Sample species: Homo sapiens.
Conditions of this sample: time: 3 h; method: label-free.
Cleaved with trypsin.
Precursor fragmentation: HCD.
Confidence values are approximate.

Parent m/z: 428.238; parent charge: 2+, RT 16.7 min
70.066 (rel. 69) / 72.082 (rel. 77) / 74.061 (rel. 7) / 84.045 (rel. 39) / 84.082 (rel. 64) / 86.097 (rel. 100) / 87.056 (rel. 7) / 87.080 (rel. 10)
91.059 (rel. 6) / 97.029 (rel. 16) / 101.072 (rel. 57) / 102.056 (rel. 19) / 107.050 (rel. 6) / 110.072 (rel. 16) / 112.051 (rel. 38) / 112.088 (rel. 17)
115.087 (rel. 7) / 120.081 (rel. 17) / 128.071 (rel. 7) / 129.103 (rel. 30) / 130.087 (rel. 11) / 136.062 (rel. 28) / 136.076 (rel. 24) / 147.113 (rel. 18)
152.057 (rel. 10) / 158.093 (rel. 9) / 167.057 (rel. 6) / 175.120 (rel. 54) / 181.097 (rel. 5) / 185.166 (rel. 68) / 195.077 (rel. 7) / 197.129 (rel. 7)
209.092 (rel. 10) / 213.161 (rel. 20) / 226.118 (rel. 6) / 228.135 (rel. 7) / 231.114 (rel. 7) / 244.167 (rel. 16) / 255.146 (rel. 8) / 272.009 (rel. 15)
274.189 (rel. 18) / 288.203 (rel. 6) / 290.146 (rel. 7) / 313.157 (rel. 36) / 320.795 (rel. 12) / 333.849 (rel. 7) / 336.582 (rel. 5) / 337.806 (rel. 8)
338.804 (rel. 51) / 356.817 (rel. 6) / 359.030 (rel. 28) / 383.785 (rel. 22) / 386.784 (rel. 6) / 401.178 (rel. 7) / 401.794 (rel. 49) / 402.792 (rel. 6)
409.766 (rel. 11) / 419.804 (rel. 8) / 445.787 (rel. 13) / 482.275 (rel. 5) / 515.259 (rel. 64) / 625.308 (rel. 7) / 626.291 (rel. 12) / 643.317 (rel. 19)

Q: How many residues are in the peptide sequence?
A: It contains 7 residues.

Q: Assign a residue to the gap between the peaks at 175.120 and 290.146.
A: The two peaks differ by 115.026; this matches aspartate (D), residue mass 115.027.

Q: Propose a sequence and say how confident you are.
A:
1. LVQPQDR, probability 95%

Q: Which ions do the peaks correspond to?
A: y1 (175.120) | y2 (290.146) | y4 (515.259) | y5 (643.317) | b2 (213.161) | y1-NH3 (158.093) | y3-NH3 (401.178) | y5-H2O (625.308) | y5-NH3 (626.291) | y5-H2O^2+ (313.157) | a2 (185.166) | internal QP (226.118) | internal VQ (228.135) | imm P (70.066) | imm V (72.082) | imm Q-NH3 (84.045) | imm L/I (86.097) | imm Q (101.072) | imm R-NH3 (112.088)

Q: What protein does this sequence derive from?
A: Uncharacterized protein C3orf38 (C3orf38, Q5JPI3), residues 37 to 43.

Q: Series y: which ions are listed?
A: y1, y2, y4 and y5.

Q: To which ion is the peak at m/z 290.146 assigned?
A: The signal at m/z 290.146 is annotated y2: the last 2 residues (DR), charge 1+.